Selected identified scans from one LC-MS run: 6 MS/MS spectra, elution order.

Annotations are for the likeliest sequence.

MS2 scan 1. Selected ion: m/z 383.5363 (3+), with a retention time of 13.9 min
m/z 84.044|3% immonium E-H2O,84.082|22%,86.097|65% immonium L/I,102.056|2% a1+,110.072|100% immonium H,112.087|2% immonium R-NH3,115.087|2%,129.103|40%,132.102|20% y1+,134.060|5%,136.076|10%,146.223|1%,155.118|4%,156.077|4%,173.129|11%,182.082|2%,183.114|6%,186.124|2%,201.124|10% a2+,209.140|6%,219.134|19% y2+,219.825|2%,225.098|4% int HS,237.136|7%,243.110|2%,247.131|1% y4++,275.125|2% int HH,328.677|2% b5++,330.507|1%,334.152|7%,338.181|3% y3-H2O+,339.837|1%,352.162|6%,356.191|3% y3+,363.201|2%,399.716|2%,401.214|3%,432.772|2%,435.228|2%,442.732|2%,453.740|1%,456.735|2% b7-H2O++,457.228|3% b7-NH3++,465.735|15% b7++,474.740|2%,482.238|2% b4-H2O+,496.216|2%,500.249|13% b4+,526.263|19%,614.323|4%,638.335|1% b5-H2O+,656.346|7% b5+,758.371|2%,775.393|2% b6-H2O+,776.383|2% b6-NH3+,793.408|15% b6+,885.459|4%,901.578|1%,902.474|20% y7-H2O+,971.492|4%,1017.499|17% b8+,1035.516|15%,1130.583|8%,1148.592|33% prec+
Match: EVRDRHHSL (high)
Elemental formula: C47H77N19O15
Precursor error: +2.1 ppm
Taxon: Homo sapiens
Residues the ladder does not order: E1-D4

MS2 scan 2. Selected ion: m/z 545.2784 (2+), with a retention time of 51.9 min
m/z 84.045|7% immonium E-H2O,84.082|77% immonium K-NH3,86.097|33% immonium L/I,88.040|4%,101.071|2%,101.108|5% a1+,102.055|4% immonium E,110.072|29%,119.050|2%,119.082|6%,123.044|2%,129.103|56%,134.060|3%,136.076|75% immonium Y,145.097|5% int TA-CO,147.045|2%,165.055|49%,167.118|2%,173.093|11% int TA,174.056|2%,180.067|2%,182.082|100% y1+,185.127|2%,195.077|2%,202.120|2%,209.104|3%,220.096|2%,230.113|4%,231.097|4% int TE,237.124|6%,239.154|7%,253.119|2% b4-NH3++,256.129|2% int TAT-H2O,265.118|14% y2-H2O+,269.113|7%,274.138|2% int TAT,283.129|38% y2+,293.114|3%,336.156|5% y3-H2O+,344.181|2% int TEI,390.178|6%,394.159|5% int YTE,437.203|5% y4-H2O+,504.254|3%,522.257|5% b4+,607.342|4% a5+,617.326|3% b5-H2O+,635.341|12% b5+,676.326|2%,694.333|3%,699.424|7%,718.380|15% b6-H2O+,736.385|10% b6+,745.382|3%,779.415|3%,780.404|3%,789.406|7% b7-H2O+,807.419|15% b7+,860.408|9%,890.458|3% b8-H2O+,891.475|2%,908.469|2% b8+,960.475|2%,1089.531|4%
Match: KYTEITATY (high)
Elemental formula: C50H76N10O17
Precursor error: +3.0 ppm
Taxon: Homo sapiens
Residues the ladder does not order: K1-E4

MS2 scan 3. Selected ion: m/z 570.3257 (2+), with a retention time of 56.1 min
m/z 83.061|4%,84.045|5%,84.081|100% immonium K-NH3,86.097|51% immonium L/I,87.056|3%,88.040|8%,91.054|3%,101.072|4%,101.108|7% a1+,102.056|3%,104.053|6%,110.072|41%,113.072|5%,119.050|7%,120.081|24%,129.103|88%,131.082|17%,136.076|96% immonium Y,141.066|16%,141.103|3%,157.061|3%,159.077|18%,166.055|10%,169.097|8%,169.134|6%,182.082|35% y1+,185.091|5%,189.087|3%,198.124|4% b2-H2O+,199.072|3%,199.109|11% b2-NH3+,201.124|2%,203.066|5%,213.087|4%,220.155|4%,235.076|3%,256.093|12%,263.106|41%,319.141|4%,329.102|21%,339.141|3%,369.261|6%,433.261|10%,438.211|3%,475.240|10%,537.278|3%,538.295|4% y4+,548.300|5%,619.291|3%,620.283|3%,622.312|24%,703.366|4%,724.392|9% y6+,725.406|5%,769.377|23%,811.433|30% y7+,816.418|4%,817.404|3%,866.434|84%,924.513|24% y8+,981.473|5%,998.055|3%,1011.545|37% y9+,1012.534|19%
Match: KSLSSVLSRY (high)
Elemental formula: C50H86N14O16
Precursor error: +2.0 ppm
Taxon: Homo sapiens
Residues the ladder does not order: S5-V6, L7-R9

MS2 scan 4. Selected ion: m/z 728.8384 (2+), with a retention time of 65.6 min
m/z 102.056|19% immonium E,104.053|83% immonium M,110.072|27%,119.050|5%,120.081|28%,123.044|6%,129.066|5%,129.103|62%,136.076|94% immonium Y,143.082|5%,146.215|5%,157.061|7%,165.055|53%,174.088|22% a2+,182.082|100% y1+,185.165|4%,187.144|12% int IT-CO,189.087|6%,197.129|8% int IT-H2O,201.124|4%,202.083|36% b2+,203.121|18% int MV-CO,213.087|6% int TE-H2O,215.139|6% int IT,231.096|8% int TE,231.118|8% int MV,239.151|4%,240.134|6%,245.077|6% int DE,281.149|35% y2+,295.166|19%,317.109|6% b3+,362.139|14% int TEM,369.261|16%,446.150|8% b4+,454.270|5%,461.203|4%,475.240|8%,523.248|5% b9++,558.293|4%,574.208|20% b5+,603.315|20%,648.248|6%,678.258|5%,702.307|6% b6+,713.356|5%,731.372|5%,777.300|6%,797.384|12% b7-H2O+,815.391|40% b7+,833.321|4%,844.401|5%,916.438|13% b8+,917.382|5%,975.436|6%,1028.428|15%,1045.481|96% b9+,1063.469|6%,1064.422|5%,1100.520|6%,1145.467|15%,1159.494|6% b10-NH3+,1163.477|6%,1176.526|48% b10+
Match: NSDEQKITEMVY (high)
Elemental formula: C61H97N15O24S
Precursor error: +4.9 ppm
Taxon: Homo sapiens
Residues the ladder does not order: N1-S2

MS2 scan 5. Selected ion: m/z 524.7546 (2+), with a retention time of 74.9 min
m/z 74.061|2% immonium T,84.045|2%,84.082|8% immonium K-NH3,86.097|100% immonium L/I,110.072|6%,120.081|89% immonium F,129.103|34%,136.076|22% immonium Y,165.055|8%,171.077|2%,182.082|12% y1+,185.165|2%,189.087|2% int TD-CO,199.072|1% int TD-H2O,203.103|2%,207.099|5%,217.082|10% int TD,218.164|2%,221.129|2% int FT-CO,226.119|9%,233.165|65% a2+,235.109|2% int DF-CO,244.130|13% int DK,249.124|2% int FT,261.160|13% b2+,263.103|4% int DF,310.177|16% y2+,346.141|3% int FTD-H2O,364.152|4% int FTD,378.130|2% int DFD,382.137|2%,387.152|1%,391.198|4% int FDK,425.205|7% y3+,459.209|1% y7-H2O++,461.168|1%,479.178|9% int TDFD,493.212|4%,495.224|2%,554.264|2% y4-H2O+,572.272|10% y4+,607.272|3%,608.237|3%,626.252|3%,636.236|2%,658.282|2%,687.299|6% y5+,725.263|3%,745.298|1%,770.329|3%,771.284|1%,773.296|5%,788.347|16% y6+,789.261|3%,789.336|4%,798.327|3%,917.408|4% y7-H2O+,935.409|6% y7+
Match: LFTDFDKY (high)
Elemental formula: C51H69N9O15
Precursor error: +3.2 ppm
Taxon: Homo sapiens
Residues the ladder does not order: none

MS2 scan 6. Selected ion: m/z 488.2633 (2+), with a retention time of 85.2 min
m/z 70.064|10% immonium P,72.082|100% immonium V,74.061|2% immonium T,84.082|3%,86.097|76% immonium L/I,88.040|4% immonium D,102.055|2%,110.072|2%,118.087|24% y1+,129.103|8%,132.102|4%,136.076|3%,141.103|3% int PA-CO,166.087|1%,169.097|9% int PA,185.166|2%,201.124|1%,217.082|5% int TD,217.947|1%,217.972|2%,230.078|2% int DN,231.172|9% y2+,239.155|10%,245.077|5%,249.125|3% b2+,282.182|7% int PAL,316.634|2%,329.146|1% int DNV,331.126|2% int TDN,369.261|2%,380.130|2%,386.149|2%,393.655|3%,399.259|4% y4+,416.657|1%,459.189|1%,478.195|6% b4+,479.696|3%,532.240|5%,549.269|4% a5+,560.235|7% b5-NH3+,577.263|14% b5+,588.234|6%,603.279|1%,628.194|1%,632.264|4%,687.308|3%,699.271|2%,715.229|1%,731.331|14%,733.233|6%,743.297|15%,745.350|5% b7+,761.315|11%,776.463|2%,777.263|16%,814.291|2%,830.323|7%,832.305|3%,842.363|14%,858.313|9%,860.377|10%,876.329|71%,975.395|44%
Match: FTDNVPALV (high)
Elemental formula: C45H70N10O14
Precursor error: +4.9 ppm
Taxon: Homo sapiens
Residues the ladder does not order: F1-T2, D3-N4, P6-A7

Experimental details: Sample source (organism): Homo sapiens. Experimental condition: extract: MHC class I immunoprecipitated peptides. No protease was used to prepare these peptides. The instrument in this experiment was orbitrap.